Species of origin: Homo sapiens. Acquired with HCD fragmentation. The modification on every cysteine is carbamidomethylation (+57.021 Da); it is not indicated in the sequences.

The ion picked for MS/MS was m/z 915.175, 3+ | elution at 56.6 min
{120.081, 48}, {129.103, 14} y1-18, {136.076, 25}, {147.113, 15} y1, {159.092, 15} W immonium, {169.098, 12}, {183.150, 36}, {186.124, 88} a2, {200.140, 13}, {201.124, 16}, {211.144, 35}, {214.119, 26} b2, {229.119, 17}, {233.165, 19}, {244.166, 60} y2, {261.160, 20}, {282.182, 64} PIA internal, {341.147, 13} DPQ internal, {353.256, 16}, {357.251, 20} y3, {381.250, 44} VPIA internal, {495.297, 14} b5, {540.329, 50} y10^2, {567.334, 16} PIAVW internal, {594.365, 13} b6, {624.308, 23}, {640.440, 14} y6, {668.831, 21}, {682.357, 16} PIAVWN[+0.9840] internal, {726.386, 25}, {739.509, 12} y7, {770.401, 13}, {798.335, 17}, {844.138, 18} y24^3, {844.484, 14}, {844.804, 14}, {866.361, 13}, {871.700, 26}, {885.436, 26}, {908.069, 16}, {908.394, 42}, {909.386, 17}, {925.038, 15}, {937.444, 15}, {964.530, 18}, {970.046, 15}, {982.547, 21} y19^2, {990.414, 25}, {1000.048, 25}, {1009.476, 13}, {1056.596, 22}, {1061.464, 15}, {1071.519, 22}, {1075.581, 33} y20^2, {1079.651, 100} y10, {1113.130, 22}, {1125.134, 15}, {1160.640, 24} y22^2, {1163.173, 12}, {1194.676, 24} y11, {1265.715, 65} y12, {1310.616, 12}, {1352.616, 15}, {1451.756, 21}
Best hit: NVPIAVWN[+0.9840]GGKDLLADPQDVGLLLPK
Match probability: 0.99
Calculated mass: 2742.4956 Da; Explained intensity: 49%; Protein match: Gastric triacylglycerol lipase (LIPF, P07098); Organism: Homo sapiens; Precursor neutral mass: 2742.503 Da; Residues whose order the peaks leave open: N1-V2, P3-I4, N8-L14, P17-D19, G21-L23